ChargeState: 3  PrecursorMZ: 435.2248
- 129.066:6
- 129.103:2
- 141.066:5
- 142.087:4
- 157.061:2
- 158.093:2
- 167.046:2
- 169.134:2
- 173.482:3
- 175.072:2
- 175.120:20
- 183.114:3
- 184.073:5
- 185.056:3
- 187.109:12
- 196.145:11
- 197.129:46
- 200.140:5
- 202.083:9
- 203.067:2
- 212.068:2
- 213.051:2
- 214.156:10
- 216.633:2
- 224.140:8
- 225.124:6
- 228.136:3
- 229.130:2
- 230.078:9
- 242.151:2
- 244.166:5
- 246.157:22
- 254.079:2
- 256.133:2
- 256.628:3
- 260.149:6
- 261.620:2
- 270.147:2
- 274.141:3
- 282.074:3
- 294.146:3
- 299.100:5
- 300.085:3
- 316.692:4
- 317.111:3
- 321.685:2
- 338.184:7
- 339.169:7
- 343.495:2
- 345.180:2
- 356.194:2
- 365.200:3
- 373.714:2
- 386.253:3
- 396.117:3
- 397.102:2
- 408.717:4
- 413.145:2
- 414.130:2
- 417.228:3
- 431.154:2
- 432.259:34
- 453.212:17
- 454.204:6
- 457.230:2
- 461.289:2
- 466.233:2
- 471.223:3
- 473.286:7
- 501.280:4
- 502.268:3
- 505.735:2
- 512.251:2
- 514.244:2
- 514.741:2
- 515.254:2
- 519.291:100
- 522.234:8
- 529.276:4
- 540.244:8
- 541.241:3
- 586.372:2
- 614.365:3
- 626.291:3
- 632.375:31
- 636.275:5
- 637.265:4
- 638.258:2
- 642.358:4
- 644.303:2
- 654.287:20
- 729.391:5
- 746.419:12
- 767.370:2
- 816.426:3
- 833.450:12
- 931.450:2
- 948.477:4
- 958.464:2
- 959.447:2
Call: QLNDSNLSK(cm)AR, probability 75%
Annotation:
175.120	y(1) +R
246.157	y(2) +A
432.259	y(3) +K(cm)
216.633	y(3)++
519.291	y(4) +S
260.149	y(4)++
632.375	y(5) +L
316.692	y(5)++
746.419	y(6) +N
373.714	y(6)++
833.450	y(7) +S
417.228	y(7)++
948.477	y(8) +D
242.151	b(2) +QL
356.194	b(3) +N
471.223	b(4) +D
158.093	y(1)-NH3
229.130	y(2)-NH3
501.280	y(4)-H2O
502.268	y(4)-NH3
614.365	y(5)-H2O
729.391	y(6)-NH3
365.200	y(6)-NH3++
816.426	y(7)-NH3
408.717	y(7)-NH3++
931.450	y(8)-NH3
466.233	y(8)-NH3++
224.140	b(2)-H2O
225.124	b(2)-NH3
338.184	b(3)-H2O
339.169	b(3)-NH3
453.212	b(4)-H2O
540.244	b(5)-H2O
654.287	b(6)-H2O
767.370	b(7)-H2O
214.156	a(2)
175.072	int DS-CO
184.073	int SN-H2O
185.056	int DS-H2O
200.140	int LN-CO
202.083	int SN
203.067	int DS
228.136	int LN
230.078	int ND
274.141	int SK(cm)
299.100	int NDS-H2O
317.111	int NDS
345.180	int SK(cm)A
431.154	int NDSN

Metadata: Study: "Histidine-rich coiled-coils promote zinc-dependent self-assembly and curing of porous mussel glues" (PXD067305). Sample from Mytilus edulis. Gel bands reduced with DTT, alkylated with iodoacetic acid, trypsin digested; nano-LC on Acclaim PepMap C18, 3 h 2-35% acetonitrile gradient; Orbitrap Fusion, MS1 120,000 resolution, HCD MS2 at top speed. Cleavage enzyme: trypsin. MS/MS acquired on Orbitrap Fusion.